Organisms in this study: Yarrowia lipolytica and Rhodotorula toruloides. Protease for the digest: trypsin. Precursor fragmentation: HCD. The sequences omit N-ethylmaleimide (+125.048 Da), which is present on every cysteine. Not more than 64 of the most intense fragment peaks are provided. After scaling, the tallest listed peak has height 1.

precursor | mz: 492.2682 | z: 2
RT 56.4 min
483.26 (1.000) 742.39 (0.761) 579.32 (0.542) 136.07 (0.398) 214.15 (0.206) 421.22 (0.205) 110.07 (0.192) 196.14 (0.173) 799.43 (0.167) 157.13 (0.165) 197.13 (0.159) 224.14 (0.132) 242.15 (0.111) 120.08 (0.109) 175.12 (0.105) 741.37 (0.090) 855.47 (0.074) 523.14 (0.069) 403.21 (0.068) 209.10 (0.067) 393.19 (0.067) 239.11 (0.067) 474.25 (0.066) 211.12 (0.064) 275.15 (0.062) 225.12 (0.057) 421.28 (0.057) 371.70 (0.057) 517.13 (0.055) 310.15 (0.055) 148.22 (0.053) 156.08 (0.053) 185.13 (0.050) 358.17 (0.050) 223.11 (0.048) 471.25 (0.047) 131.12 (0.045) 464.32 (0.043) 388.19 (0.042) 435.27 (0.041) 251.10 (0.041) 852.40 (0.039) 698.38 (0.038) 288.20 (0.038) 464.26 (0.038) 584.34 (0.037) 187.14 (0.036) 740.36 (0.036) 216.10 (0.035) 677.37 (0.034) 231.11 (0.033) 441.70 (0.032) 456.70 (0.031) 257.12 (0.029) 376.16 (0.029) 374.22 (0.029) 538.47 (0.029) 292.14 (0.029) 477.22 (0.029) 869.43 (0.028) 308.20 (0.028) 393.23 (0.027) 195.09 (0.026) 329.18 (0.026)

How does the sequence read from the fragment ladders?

The precursor has m/z 492.2682 and charge 2+, which gives a neutral mass of 982.522 Da.

y series, C-terminal end first, starting from the mass of water plus a proton (19.018):
y1 175.12: +156.10 = R
y2 288.20: +113.08 = L/I
y3 435.27: +147.07 = F
y5 579.32: +144.05 = a gap (could be G + S, in either order)
y6 742.39: +163.07 = Y
y7 855.47: +113.08 = L/I
The whole peptide (MH+) lies 128.06 above the last y ion, matching Q

Reading, N- to C-terminus: QLY{144.05}FLR (unresolved stretches are given as masses). L = Leu or Ile.

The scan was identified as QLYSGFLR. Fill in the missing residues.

144.05 = SG (calculated 144.053)
Calculated mass 982.524 Da; observed 982.522 Da.

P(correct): 99%
Explained peaks: y1 = 175.12, y2 = 288.20, y3 = 435.27, y5 = 579.32, y6 = 742.39, y6++ = 371.70, y7 = 855.47, b2 = 242.15, b2-H2O = 224.14, b2-NH3 = 225.12, b3-NH3 = 388.19, a2 = 214.15, prec-H2O++ = 483.26, internal YS-CO = 223.11, internal YS = 251.10, immonium F = 120.08, immonium Y = 136.07